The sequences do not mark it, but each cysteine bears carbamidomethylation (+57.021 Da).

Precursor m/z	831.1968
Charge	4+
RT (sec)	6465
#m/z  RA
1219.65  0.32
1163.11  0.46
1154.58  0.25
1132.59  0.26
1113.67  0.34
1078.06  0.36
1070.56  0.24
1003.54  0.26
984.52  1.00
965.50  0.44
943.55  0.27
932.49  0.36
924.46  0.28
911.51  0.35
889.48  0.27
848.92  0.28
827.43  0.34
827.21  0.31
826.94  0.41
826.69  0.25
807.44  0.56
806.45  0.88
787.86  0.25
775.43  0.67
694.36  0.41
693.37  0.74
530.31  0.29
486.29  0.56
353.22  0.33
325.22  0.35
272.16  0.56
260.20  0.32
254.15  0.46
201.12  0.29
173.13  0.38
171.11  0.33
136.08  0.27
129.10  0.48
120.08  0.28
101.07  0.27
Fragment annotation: 984.52 y27^3 | 272.16 b3 | 486.29 y4 | 129.10 y1-H2O | 254.15 b3-H2O | 1163.11 y21^2 | 965.50 y26^3 | 826.94 prec-NH3^4 | 173.13 internal TV-CO | 1078.06 y19^2 | 932.49 y25^3 | 1113.67 y10 | 171.11 b2 | 353.22 b4-H2O | 1219.65 y22^2 | 260.20 y2 | 201.12 internal TV | 924.46 y16^2 | 120.08 F immonium | 943.55 y8 | 889.48 y24^3 | 101.07 Q immonium | 826.69 prec-H2O^4 | 1154.58 y21-NH3^2
Putative IDs:
* LGTVGVEEVLGLGHLSDFEQQGLESLKPELK [0.90]
Mods: none
Molecular formula: C148H241N37O49
Calculated monoisotopic mass: 3320.7504 Da
Intensity explained: 59%
Backbone bonds with an ion: 14 of 30
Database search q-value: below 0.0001
Order not shown by the fragments: L1-G2, E8-V9, G11-L12, G13-L15, S16-Q21, G22-L23, E24-K27, P28-E29, L30-K31

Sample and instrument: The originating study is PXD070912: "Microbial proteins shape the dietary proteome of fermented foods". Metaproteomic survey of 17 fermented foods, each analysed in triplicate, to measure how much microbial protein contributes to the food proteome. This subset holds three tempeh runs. Conditions of this sample: material: tempeh; extract: SDS lysate, S-Trap tryptic peptides. The protein sample was treated with trypsin for digestion. How were the spectra acquired? On Orbitrap Exploris 480, using HCD.